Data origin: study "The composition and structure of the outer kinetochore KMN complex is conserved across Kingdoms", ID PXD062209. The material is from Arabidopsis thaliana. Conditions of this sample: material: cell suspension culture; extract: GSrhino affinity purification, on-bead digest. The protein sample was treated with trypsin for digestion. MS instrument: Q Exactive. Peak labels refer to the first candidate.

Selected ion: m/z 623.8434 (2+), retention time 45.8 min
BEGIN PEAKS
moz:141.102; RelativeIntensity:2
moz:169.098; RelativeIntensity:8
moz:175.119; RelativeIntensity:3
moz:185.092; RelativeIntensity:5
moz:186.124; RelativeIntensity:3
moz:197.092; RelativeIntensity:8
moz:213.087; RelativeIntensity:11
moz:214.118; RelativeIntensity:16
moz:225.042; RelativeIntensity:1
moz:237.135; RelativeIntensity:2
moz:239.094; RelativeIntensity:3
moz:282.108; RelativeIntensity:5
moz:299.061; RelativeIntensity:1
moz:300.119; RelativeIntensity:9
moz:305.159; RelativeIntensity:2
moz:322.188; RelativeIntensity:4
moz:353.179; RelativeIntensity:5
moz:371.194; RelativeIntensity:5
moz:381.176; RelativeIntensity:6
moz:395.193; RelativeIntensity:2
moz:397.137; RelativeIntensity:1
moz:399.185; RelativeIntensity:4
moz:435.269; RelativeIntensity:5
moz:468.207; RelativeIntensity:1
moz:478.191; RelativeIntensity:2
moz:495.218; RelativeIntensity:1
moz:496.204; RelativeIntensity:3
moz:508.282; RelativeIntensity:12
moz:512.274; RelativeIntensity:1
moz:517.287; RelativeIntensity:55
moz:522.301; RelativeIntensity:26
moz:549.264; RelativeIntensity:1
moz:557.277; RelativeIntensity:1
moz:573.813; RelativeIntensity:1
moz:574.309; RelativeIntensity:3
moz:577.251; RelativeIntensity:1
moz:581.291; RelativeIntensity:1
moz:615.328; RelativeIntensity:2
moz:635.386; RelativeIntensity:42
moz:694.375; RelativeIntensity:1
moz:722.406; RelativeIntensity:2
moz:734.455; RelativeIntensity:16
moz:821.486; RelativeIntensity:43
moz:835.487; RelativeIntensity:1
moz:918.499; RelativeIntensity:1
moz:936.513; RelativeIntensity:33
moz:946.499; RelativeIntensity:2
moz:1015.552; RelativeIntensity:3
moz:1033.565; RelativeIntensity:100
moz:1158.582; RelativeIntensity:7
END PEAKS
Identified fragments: y(1) at 175.119; y(2) at 322.188; y(3) at 435.269; y(4) at 522.301; y(5) at 635.386; y(6) at 734.455; y(7) at 821.486; y(8) at 936.513; y(9) at 1033.565; y(9)(2+) at 517.287; y(10)(2+) at 574.309; b(2) at 214.118; y(2)-NH3 at 305.159; y(8)-H2O at 918.499; y(9)-H2O at 1015.552; y(9)-H2O(2+) at 508.282; b(2)-NH3 at 197.092; b(5)-H2O at 495.218; b(5)-NH3 at 496.204; a(2) at 186.124; p-NH3(2+) at 615.328; int. PD-CO at 185.092; int. PD at 213.087; int. PDS-H2O at 282.108; int. PDS at 300.119; int. PDSV at 399.185; int. PDSVL at 512.274
Putative peptide: VNPDSVLSLFR
Probability correct: 0.99
Precursor error: +0.4 ppm
Order taken from the database: none